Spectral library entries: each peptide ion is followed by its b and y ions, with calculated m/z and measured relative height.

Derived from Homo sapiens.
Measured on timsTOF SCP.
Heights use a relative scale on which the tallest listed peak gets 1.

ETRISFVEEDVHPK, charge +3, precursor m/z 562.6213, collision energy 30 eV
[
(244.166,0.518) [y2]
(298.164,0.721) [y5^2+]
(381.224,0.469) [y3]
(387.199,0.419) [b3]
(427.206,0.622) [y7^2+]
(480.293,0.617) [y4]
(481.751,0.604) [b8^2+]
(587.315,0.640) [b5]
(595.320,0.946) [y5]
(724.362,0.401) [y6]
(728.383,0.581) [y12^2+]
(734.383,1.000) [b6]
(778.907,0.482) [y13^2+]
(833.452,0.320) [b7]
(853.405,0.455) [y7]
(952.473,0.095) [y8]
(962.494,0.198) [b8]
(1091.537,0.194) [b9]
(1186.574,0.221) [y10]
]

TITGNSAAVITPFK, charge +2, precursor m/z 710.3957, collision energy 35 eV
[
(215.139,0.874) [b2]
(294.181,0.092) [y2]
(316.187,0.882) [b3]
(373.208,0.496) [b4]
(391.234,1.000) [y3]
(487.251,0.630) [b5]
(492.282,0.924) [y4]
(574.283,0.697) [b6]
(605.366,0.815) [y5]
(645.320,0.647) [b7]
(704.434,0.706) [y6]
(716.357,0.655) [b8]
(775.471,0.773) [y7]
(846.508,0.437) [y8]
(933.540,0.966) [y9]
(1047.583,0.697) [y10]
(1104.605,0.731) [y11]
(1205.652,0.294) [y12]
]

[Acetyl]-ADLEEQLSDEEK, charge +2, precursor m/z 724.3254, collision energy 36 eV
[
(229.082,0.452) [b2]
(276.155,0.031) [y2]
(342.166,0.748) [b3]
(405.198,0.300) [y3]
(471.209,1.000) [b4]
(520.225,0.238) [y4]
(600.251,0.452) [b5]
(607.257,0.704) [y5]
(720.341,0.600) [y6]
(728.310,0.259) [b6]
(841.394,0.341) [b7]
(848.400,0.486) [y7]
(928.426,0.159) [b8]
(977.442,0.307) [y8]
(1106.485,0.221) [y9]
(1219.569,0.152) [y10]
]

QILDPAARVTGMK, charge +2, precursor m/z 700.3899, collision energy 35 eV
[
(242.150,0.980) [b2]
(278.153,0.696) [y2]
(355.234,0.833) [b3]
(470.261,0.225) [b4]
(567.314,0.843) [b5]
(691.392,1.000) [y6]
(762.429,0.735) [y7]
(865.489,0.539) [b8]
(930.519,0.373) [y9]
(1045.546,0.549) [y10]
]

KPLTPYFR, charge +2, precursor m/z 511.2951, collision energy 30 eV
[
(322.187,0.254) [y2]
(339.239,0.341) [b3]
(440.287,0.371) [b4]
(485.251,0.148) [y3]
(582.303,1.000) [y4]
(683.351,0.977) [y5]
(796.435,0.606) [y6]
(847.471,0.110) [b7]
(893.488,0.511) [y7]
]

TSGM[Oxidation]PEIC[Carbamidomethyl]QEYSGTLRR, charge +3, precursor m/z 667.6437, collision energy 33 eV
[
(246.108,0.409) [b3]
(393.144,0.596) [b4]
(426.738,0.674) [y7^2+]
(490.197,0.235) [b5]
(491.259,0.705) [y8^2+]
(555.289,0.396) [y9^2+]
(602.373,0.348) [y5]
(635.304,0.530) [y10^2+]
(689.405,0.230) [y6]
(691.846,0.600) [y11^2+]
(756.367,0.344) [y12^2+]
(804.894,1.000) [y13^2+]
(852.469,0.230) [y7]
(878.411,0.309) [y14^2+]
(906.922,0.569) [y15^2+]
(950.438,0.383) [y16^2+]
]

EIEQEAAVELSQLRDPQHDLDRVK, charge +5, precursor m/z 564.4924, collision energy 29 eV
[
(373.214,1.000) [y6^2+]
(441.743,0.058) [y7^2+]
(500.235,0.603) [b4]
(554.299,0.936) [y9^2+]
(629.278,0.641) [b5]
(630.393,0.628) [y5]
(689.863,0.333) [y11^2+]
(700.315,0.346) [b6]
(745.420,0.506) [y6]
(746.405,0.846) [y12^2+]
(771.352,0.442) [b7]
(810.434,0.680) [y13^2+]
(853.950,0.545) [y14^2+]
(870.420,0.506) [b8]
(882.479,0.397) [y7]
(910.492,0.070) [y15^2+]
(975.014,0.680) [y16^2+]
(1010.538,0.474) [y8]
(1024.548,0.468) [y17^2+]
]

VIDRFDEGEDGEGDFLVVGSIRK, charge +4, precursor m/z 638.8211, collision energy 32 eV
[
(330.214,0.532) [y6^2+]
(466.727,0.613) [b8^2+]
(503.330,0.129) [y4]
(531.249,0.661) [b9^2+]
(560.352,0.285) [y5]
(595.848,0.774) [y11^2+]
(659.420,0.667) [y6]
(660.370,0.516) [y12^2+]
(688.880,0.505) [y13^2+]
(746.383,0.855) [b6]
(746.394,0.570) [y14^2+]
(758.488,0.258) [y7]
(767.818,0.667) [b14^2+]
(839.426,1.000) [y16^2+]
(871.572,0.661) [y8]
(875.426,0.602) [b7]
(932.447,0.371) [b8]
(1061.490,0.462) [b9]
(1176.517,0.398) [b10]
(1190.689,0.231) [y11]
]